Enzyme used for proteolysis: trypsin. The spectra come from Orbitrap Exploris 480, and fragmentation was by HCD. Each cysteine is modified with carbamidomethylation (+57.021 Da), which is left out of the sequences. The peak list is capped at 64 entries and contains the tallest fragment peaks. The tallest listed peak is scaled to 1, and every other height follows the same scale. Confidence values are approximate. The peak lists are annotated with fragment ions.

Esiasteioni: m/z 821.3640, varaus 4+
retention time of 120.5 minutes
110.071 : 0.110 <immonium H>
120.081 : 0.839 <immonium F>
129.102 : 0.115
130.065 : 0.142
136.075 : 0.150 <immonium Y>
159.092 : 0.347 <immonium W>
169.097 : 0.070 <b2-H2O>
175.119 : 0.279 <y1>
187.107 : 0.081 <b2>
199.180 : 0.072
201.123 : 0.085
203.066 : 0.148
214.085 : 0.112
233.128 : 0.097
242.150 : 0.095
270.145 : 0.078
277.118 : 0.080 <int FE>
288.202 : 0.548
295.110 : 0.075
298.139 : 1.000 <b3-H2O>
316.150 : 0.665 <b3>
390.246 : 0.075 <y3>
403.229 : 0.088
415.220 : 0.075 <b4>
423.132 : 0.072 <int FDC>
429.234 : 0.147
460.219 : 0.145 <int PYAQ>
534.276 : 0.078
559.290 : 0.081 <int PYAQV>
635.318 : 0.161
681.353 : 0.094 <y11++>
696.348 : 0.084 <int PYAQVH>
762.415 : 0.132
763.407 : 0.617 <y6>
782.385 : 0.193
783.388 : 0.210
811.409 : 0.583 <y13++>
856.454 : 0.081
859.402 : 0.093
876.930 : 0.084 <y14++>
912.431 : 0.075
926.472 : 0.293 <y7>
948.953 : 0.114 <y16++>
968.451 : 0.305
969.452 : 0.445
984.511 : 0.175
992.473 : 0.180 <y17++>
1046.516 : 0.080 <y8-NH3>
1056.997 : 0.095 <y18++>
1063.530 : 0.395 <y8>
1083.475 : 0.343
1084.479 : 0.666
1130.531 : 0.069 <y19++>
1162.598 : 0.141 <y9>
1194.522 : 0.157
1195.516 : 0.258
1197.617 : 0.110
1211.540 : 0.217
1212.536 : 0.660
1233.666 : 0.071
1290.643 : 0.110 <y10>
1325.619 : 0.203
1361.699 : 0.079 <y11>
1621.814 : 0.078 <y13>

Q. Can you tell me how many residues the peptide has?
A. It has 27 residues.

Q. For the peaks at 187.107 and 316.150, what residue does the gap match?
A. Spacing 129.043 -> glutamate (E), residue mass 129.043.

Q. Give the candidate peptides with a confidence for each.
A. VSEVFDCWFESGSMPYAQVHYPFESKR
Chance of being right: 90%
Probable co-eluting peptide: DSLLQDGEFTMDLR (2+), giving b2 203.066, y2 288.202, y3 403.229, b4 429.234, y5 635.318, y6 782.385, y8 968.451, y9 1083.475, y10 1211.540